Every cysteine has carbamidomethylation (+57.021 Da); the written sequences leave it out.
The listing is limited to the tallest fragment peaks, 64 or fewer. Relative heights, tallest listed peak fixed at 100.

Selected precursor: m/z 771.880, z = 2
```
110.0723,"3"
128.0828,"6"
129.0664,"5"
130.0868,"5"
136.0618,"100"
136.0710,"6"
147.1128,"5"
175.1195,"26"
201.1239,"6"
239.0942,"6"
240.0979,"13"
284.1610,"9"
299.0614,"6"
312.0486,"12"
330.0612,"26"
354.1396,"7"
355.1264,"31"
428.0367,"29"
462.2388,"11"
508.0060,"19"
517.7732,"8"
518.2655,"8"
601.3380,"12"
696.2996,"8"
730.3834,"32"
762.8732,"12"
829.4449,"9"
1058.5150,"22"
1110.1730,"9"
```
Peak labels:
730.3834,y6
355.1264,b3-NH3
175.1195,y1
1058.5150,y9
240.0979,b2-NH3
601.3380,y5
762.8732,parent-H2O^2
829.4449,y7
696.2996,b6-H2O
354.1396,b3-H2O
Assignment: QQDLNDVEQANLR
Match confidence: probable
PTMs: none
Calculated mass: 1541.7434 Da
Order taken from the database: Q1-L4, N5-D6, Q9-L12

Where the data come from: The material is from Klebsiella pneumoniae. Sample conditions: extract: phosphopeptide enrichment. The protease used was trypsin. MS used: TripleTOF 5600.